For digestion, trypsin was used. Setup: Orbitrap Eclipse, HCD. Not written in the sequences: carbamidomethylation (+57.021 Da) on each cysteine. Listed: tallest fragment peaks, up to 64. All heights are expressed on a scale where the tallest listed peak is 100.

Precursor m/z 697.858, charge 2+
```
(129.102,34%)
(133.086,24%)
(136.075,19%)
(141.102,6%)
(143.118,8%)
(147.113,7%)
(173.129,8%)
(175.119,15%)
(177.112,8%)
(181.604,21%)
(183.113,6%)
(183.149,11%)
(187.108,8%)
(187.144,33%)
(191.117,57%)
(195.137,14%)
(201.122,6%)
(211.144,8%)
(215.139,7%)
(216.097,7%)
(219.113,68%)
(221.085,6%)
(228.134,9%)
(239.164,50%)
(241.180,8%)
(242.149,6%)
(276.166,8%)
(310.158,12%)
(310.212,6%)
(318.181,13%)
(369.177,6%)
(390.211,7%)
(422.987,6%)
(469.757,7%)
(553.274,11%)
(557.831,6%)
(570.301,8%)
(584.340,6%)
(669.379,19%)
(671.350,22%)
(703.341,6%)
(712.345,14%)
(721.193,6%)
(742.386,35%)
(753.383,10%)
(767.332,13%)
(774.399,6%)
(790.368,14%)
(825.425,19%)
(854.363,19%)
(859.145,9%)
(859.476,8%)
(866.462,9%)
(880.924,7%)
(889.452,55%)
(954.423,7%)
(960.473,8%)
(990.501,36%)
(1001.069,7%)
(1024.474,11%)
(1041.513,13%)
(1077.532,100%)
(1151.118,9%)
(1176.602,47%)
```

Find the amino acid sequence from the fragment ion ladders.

The precursor's neutral mass is 1393.701 Da, given m/z 697.858 and charge 2+.

Reading the y ions from the C-terminus, with water plus a proton (19.018) as the start:
y1 175.119: +156.101 = R
y2 276.166: +101.047 = T
y4 570.301: +294.135 = possibly F + F
y5 671.350: +101.049 = T
y6 742.386: +71.036 = A
y7 889.452: +147.066 = F
y8 990.501: +101.049 = T
y9 1077.532: +87.031 = S
y10 1176.602: +99.070 = V
Between the last y ion and the whole peptide (MH+): 218.11 = maybe A + F; order not shown

Start at 1.007 (a proton) and follow the b series from the N-terminus:
b2 219.113: +218.106 = maybe A + F; order not shown
b3 318.181: +99.068 = V

Combined: {218.106}VSTFAT{294.135}TR. These steps give only the mass of each gap.

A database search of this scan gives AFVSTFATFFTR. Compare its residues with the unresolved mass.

218.106 Da is AF, whose residues add up to 218.106.
294.135 Da is FF, whose residues add up to 294.137.
Its calculated mass is 1393.703 Da, and the precursor gives 1393.701.

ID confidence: 99%
Marked peaks: 175.12 = y1; 187.11 = int VS; 191.12 = a2; 219.11 = b2; 276.17 = y2; 318.18 = b3; 553.27 = y4-17; 570.30 = y4; 671.35 = y5; 742.39 = y6; 889.45 = y7; 990.50 = y8; 1077.53 = y9; 1176.60 = y10